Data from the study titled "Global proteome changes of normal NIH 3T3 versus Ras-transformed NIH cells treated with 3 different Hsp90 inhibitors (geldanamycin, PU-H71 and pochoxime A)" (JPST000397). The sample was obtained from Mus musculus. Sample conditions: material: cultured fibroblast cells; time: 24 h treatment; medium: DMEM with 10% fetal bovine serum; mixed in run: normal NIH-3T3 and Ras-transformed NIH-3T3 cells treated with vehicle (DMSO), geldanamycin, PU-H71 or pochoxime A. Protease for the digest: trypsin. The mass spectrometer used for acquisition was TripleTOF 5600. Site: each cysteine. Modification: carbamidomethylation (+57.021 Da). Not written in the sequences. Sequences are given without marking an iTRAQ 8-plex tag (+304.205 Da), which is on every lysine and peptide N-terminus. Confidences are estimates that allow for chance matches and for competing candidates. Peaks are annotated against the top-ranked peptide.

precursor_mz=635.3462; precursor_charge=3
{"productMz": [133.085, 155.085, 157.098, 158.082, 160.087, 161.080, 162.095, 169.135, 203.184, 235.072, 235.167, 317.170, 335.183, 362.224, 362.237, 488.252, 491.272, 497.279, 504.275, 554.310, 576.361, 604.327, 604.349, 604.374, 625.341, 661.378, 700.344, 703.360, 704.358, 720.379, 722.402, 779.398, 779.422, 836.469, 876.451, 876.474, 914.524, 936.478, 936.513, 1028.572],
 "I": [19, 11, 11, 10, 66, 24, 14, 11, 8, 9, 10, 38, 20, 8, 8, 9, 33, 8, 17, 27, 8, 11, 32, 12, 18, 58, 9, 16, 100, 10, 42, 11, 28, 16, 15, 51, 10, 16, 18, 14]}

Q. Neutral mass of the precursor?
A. The calculation (m/z − 1.00728) × 3 returns 1903.017 Da.

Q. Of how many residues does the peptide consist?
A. The peptide is 18 residues long.

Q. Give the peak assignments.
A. b4 = 661.38, y10 = 876.47, y8 = 722.40, b2 = 491.27, b3 = 604.35, y9 = 779.42, y6 = 554.31, y7 = 625.34, b8 = 1028.57, b7 = 914.52, y5 = 497.28, a3 = 576.36, b1 = 362.24

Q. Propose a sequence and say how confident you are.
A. GELGPVGNPGPAGPAGPR
Confidence: confident
Could also be: none

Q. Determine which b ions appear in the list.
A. b1, b2, b3, b4, b7 and b8.

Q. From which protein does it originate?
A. Collagen alpha-2(I) chain (Col1a2, Q01149), residues 271 to 288.

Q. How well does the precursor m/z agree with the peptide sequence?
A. Theoretical m/z 635.3479; mass error -2.7 ppm.